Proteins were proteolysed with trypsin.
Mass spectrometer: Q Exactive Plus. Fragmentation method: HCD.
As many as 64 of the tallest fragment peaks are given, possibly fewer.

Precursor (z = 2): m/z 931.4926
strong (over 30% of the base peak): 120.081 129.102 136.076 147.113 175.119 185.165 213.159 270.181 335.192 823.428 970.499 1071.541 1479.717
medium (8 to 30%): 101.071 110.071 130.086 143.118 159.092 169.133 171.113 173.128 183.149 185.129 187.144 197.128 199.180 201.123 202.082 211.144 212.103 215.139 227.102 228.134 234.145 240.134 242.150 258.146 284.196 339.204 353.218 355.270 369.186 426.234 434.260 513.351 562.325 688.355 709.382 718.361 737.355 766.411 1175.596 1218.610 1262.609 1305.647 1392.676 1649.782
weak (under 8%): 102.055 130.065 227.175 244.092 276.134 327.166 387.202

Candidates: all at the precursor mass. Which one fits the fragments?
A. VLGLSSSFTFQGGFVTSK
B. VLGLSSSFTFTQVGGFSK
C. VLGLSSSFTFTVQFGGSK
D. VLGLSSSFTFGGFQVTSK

Which one? D, VLGLSSSFTFGGFQVTSK.

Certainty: 99%
Marked peaks: immonium Q 101.071 | immonium F 120.081 | y1-H2O 129.102 | y1-NH3 130.086 | int(LG-CO) 143.118 | y1 147.113 | int(LG) 171.113 | int(LS-CO) 173.128 | a2 185.165 | int(LS) 201.123 | b2 213.159 | int(QV) 228.134 | y2 234.145 | int(GLS-H2O) 240.134 | int(GLS) 258.146 | b3 270.181 | int(FQ) 276.134 | int(LGL) 284.196 | y3 335.192 | y4 434.260 | y5 562.325 | y6 709.382 | y7 766.411 | y8 823.428 | y9 970.499 | y10 1071.541 | y11 1218.610 | y12 1305.647 | y13 1392.676 | y14 1479.717